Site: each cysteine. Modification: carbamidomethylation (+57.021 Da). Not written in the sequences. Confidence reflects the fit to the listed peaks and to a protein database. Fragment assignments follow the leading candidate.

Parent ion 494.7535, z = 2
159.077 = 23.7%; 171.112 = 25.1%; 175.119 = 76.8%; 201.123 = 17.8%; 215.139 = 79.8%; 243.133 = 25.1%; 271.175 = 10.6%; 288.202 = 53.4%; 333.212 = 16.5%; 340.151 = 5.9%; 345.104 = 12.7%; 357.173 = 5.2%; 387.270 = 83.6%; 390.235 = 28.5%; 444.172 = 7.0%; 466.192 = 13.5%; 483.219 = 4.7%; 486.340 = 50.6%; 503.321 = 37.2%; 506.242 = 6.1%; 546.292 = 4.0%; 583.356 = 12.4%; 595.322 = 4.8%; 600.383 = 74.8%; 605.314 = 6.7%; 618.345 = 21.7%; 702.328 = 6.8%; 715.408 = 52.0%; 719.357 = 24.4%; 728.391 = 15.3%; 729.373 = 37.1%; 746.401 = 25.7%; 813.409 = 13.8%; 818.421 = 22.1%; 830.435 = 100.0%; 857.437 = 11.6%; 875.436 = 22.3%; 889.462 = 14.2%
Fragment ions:
y1 +R	175.119
y2 +L	288.202
y3 +V	387.270
y4 +V	486.340
y5 +N	600.383
y6 +D	715.408
y7 +D	830.435
b2 +GT	159.077
y2-NH3	271.175
y5-NH3	583.356
y7-NH3	813.409
DDN internal	345.104
DDNV internal	444.172
Putative IDs: {"GTDDNVVLR": 0.90}
Modified residues: none | Formula: C40H69N13O16 | Monoisotopic mass: 987.4985 Da | Precursor mass error: -6.1 ppm | Share of listed intensity explained: 54% | Backbone bonds with an ion: 7 of 8 | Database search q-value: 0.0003 | Protein: Fibronectin (LOC100380696, A0ABM3D8R4) | Location: 1787-1795 | Precursor neutral mass: 987.492 Da | Order taken from the database: G1-T2
Likely co-fragmented peptide: LEQDLGSVK (2+), giving b2 243.133, y3 333.212, y4 390.235, y5 503.321, y6 618.345, y7 746.401

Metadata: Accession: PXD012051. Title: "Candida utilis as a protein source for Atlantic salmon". The biological source of the sample is Salmo salar. Enzyme: trypsin. MS instrument: Q Exactive.